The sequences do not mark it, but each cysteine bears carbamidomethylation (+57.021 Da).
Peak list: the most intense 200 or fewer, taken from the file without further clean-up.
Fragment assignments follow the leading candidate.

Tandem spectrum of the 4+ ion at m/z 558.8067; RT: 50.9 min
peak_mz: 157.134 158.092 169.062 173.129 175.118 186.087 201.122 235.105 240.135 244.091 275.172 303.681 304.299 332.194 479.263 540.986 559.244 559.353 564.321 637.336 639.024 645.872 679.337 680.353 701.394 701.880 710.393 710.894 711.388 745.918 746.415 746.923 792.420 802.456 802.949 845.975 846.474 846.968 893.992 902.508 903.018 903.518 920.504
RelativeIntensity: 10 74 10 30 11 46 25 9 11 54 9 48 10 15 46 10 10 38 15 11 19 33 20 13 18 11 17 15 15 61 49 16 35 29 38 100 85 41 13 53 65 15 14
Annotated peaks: a2 158.09, b2-NH3 169.06, int. LS-CO 173.13, b2 186.09, int. LS 201.12, y4 2+ 240.14, int. DQ 244.09, y2 275.17, y3 332.19, y4 479.26, y15 3+ 564.32, y11 2+ 645.87, y6 679.34, y12-H2O 2+ 701.39, y12-NH3 2+ 701.88, y12 2+ 710.39, y12 2+ M+1 710.89, y13 2+ 745.92, y13 2+ M+1 746.42, y13 2+ M+2 746.92, y7 792.42, y14 2+ 802.46, y15 2+ 845.98, y15 2+ M+1 846.47, y15 2+ M+2 846.97, y16-NH3 2+ 893.99, y16 2+ 902.51, y16 2+ M+1 903.02, y16 2+ M+2 903.52, y8 920.50
Possible identities:
#1 NADQLSLAEIEKKIAEFGQK [99%]
Molecular formula: C98H162N26O33; Explained intensity: 81%; Cleavages seen: 13 of 19; Measured neutral mass: 2231.198 Da; Residues whose order the peaks leave open: N1-A2, D3-Q4, I10-K12, A15-E16, Q19-K20

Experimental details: The specimen is from Burkholderia sp. H5.7(2011). Recorded for this sample: strain: SRS-46; genome: SAMN08567954; material: cells; treatment: uranyl nitrate; dose: 1000 µM uranium; time: 1 day; medium: 4 M medium with 0.04% yeast extract. Enzyme used for proteolysis: trypsin. Tandem mass spectra were obtained on Q Exactive.